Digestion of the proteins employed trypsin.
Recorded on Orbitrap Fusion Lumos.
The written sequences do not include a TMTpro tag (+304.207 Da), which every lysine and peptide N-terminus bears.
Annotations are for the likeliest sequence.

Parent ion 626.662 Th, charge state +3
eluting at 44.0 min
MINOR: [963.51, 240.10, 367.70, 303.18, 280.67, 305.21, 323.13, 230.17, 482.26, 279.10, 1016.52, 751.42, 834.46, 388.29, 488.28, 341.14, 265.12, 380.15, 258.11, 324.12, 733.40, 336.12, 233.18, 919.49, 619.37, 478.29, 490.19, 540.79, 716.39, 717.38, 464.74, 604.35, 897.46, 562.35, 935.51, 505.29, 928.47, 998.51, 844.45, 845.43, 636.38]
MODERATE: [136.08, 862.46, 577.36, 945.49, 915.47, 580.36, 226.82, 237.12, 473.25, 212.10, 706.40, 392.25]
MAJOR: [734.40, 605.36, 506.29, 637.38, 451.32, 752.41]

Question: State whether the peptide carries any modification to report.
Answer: No, none to report.

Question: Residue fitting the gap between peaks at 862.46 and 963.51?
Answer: Delta = 101.05; match: threonine (T) (residue mass 101.05).

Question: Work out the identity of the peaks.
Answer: 451.32 y1+ | 580.36 y2+ | 637.38 y3+ | 752.41 y4+ | 915.47 y5+ | 1016.52 y6+ | 392.25 b1+ | 506.29 b2+ | 605.36 b3+ | 734.40 b4+ | 862.46 b5+ | 963.51 b6+ | 562.35 y2-H2O+ | 619.37 y3-H2O+ | 367.70 y4-H2O++ | 897.46 y5-H2O+ | 998.51 y6-H2O+ | 488.28 b2-H2O+ | 716.39 b4-H2O+ | 717.38 b4-NH3+ | 844.45 b5-H2O+ | 845.43 b5-NH3+ | 945.49 b6-H2O+ | 478.29 a2+ | 577.36 a3+ | 706.40 a4+ | 834.46 a5+ | 935.51 a6+ | 237.12 int. TY-CO | 240.10 int. EQ-H2O | 258.11 int. EQ | 265.12 int. TY | 279.10 int. YD | 336.12 int. YDG | 380.15 int. TYD | 136.08 imm(Y) | 305.21 tag ion

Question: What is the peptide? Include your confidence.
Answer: SNVEQTYDGEK (prob. 0.99)

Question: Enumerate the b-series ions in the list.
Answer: b1, b2, b3, b4, b5 and b6.

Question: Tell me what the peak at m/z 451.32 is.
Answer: The ion at m/z 451.32 is y1+, corresponding to the last residue (K), charge 1+.

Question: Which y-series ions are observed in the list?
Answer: y1, y2, y3, y4, y5 and y6.